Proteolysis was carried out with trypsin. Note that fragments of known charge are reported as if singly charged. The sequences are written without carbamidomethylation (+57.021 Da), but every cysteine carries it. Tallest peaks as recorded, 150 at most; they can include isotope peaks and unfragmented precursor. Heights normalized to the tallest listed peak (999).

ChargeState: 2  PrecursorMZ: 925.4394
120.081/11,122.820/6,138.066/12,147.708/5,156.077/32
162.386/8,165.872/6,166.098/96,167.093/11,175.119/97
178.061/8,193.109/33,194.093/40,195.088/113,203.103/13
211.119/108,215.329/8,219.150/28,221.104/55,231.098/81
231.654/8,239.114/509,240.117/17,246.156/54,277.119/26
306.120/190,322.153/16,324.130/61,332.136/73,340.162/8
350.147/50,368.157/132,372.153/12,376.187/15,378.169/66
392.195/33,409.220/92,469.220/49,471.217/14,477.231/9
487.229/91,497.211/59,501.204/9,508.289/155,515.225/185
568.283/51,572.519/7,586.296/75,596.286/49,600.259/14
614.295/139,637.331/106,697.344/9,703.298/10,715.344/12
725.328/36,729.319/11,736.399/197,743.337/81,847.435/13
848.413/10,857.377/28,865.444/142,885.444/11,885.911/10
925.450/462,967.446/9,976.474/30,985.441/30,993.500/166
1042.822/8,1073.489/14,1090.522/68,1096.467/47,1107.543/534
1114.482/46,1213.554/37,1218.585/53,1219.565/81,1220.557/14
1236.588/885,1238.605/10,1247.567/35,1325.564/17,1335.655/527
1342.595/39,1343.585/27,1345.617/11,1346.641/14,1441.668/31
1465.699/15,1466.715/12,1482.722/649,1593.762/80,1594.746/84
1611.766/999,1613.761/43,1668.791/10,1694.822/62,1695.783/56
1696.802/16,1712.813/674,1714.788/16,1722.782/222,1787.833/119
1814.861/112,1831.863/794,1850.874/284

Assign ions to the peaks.
120.081 = imm F; 175.119 = y1; 203.103 = internal-TE-CO; 211.119 = a2; 221.104 = b2-H2O; 231.098 = internal-TE; 239.114 = b2; 240.117 = b2 M+1; 246.156 = y2; 277.119 = internal-EF; 340.162 = a3; 350.147 = b3-H2O; 368.157 = b3; 372.153 = internal-ENQ; 376.187 = internal-EFV; 378.169 = internal-TEF; 392.195 = y3-NH3; 409.220 = y3; 471.217 = internal-VENQ; 477.231 = internal-TEFV; 487.229 = a4; 497.211 = b4-H2O; 508.289 = y4; 515.225 = b4; 586.296 = a5; 596.286 = b5-H2O; 614.295 = b5; 637.331 = y5; 715.344 = a6; 725.328 = b6-H2O; 736.399 = y6; 743.337 = b6; 847.435 = y7-H2O; 848.413 = y7-NH3; 857.377 = b7; 865.444 = y7; 976.474 = y8-NH3; 985.441 = b8; 993.500 = y8; 1090.522 = y9-NH3; 1096.467 = b9-H2O; 1107.543 = y9; 1114.482 = b9; 1213.554 = b10; 1218.585 = y10-H2O; 1219.565 = y10-NH3; 1236.588 = y10; 1325.564 = b11-NH3; 1335.655 = y11; 1342.595 = b11; 1441.668 = b12; 1465.699 = y12-NH3; 1482.722 = y12; 1593.762 = y13-H2O; 1594.746 = y13-NH3; 1611.766 = y13; 1695.783 = y14-NH3; 1712.813 = y14

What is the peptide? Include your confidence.
HTEFVENQEVEVYAR [99%]

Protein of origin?
Fragile X mental retardation syndrome-related protein 1 (LOC113496729, A0A7E5VU29, Trichoplusia ni), residues 57 to 71.

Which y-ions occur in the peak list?
y1, y2, y3, y4, y5, y6, y7, y8, y9, y10, y11, y12, y13 and y14.